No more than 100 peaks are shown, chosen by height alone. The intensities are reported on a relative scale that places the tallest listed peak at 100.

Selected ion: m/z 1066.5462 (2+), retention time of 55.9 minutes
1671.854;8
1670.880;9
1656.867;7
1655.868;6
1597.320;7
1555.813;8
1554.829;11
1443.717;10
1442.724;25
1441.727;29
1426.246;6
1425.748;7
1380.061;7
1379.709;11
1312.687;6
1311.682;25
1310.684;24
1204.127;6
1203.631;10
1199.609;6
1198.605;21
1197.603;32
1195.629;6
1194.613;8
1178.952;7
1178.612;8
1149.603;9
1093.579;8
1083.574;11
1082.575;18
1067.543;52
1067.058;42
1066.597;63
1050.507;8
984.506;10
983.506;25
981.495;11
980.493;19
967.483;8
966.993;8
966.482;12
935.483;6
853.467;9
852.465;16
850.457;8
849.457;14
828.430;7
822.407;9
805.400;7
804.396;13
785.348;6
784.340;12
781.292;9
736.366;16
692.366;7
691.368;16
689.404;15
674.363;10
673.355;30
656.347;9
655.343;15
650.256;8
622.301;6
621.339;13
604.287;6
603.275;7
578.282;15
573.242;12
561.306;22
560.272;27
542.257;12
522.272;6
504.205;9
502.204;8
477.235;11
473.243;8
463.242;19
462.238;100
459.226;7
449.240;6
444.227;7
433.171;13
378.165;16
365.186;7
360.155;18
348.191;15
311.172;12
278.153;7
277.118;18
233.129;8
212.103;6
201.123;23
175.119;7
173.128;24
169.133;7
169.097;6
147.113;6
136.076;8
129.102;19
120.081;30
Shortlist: {"SIFETLMLDVMYKVPSMK": "99%"}
Monoisotopic mass: 2131.0767 Da
Precursor mass error: +0.5 ppm
Matched intensity: 60%
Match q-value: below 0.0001
From protein: ATP-dependent Clp protease ATP-binding subunit ClpX (clpX, B2UQZ1)
Fragment assignments: y(4) (462.238), y(10) (1197.603), b(6)-H2O (673.355), imm. F (120.081), y(12) (1441.727), b(5)-H2O (560.272), y(11) isotope (1311.682), y(8) (983.506), y(12) isotope (1442.724), a(2) (173.128), y(11) (1310.684), b(2) (201.123), y(5) (561.306), y(10) isotope (1198.605), y(4) isotope (463.242), y(1)-H2O (129.102), int FE (277.118), int FET-H2O (360.155), y(9) (1082.575), y(7) (852.465), b(6) (691.368), int FET (378.165), y(6) (689.404), b(3) (348.191), b(5) (578.282), b(7)-H2O (804.396), y(16)++ (966.482), y(13) (1554.829), b(4) (477.235), y(9) isotope (1083.574), y(12) 2nd isotope (1443.717), b(6)-H2O isotope (674.363), y(8) isotope (984.506), y(7) isotope (853.467), b(7) (822.407), b(9) (1050.507), int LMLD (473.243), imm. Y (136.076), b(4)-H2O (459.226), y(14)++ (828.430), y(2) (278.153), y(14) isotope (1656.867), y(3) (365.186), b(7)-H2O isotope (805.400), y(4)-H2O (444.227), b(6) isotope (692.366), y(10) 2nd isotope (1199.609), y(1) (147.113), y(11) 2nd isotope (1312.687), y(14) (1655.868), int VMYK (522.272), a(4) (449.240), b(8) (935.483)

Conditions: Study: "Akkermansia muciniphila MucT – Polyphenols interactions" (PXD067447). The sample was sourced from Akkermansia muciniphila ATCC BAA-835. The sample: strain: MucT (ATCC BAA-835); material: cells; medium: basal medium; treatment: vehicle control; time: 12 h. The sample was digested using trypsin. Acquisition details: instrument Orbitrap Exploris 480, fragmentation HCD.